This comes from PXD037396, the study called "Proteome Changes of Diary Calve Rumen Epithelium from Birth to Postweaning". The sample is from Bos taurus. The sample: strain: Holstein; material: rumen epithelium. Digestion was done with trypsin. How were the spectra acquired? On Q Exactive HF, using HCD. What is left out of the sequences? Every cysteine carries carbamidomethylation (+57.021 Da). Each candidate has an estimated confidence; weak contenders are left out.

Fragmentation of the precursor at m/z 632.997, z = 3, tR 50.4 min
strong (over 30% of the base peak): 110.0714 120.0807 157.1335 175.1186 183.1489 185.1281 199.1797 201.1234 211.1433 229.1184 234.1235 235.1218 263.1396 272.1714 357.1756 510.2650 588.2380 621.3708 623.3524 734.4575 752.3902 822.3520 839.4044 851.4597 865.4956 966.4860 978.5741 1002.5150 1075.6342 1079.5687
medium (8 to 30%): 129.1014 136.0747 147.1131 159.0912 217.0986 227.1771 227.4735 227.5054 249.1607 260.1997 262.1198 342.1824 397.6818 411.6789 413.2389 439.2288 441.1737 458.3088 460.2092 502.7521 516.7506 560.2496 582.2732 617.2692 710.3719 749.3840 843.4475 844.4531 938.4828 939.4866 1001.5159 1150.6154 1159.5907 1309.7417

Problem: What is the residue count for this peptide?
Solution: Peptide length = 16 residues.

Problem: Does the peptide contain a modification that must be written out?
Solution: Nope.

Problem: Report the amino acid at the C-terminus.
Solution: Arginine [R].

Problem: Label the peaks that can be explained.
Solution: y1 +R = 175.1186, y4 +AIV = 458.3088, y5 +Y = 621.3708, y6 +I = 734.4575, y7 +M = 865.4956, y8 +L = 978.5741, y9 +P = 1075.6342, y11 +PH = 1309.7417, b4 = 441.1737, b5 +F = 588.2380, b7 +PH = 822.3520, b7²⁺ = 411.6789, b8²⁺ +P = 460.2092, b9²⁺ +L = 516.7506, b10²⁺ +M = 582.2732, a5 = 560.2496, PLM internal = 342.1824, imm. H = 110.0714, imm. F = 120.0807, imm. Y = 136.0747

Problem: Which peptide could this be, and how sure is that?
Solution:
1) DSTHFPHPLMIYAIVR [very high]
Probable second peptide in the scan: LALDVEIATYR [z=2] - b2 = 185.1281, b4 = 413.2389, y3 = 439.2288, y4 = 510.2650, y5 = 623.3524, y6 = 752.3902, y7 = 851.4597, y8 = 966.4860, y9 = 1079.5687, y10 = 1150.6154